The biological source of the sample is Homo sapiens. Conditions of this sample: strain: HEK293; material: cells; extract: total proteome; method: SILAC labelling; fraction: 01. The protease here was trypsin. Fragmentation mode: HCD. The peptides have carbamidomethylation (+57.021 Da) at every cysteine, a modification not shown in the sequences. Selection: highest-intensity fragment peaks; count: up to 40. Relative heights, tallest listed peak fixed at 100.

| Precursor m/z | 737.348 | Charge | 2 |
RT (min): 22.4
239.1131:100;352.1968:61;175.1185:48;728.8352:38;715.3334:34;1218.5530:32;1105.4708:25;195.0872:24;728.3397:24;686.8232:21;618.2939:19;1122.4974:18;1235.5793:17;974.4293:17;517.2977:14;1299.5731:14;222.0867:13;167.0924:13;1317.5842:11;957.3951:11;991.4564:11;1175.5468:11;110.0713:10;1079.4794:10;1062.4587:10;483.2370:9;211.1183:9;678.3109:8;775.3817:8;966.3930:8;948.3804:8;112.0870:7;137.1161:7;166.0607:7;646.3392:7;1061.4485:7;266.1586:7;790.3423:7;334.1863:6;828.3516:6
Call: THLMSEEEWRR
Assignment confidence: 99%
Elemental formula: C62H96N20O20S; Bonds covered: 8 of 10; Source protein: Cyclin-dependent kinases regulatory subunit 2 (CKS2, P33552); Organism: Homo sapiens
Marked peaks:
* 239.1131 = b2
* 352.1968 = b3
* 175.1185 = y1
* 728.8352 = precursor-NH3(2+)
* 1218.5530 = y9-NH3
* 1105.4708 = y8-NH3
* 728.3397 = precursor-H2O(2+)
* 686.8232 = y10(2+)
* 618.2939 = y9(2+)
* 1122.4974 = y8
* 1235.5793 = y9
* 974.4293 = y7-NH3
* 517.2977 = y3
* 1299.5731 = b10
* 957.3951 = b8
* 991.4564 = y7
* 110.0713 = imm H
* 483.2370 = b4
* 211.1183 = a2
* 678.3109 = y10-NH3(2+)
* 775.3817 = y5
* 112.0870 = imm R-NH3
* 646.3392 = y4
* 334.1863 = b3-H2O
* 828.3516 = b7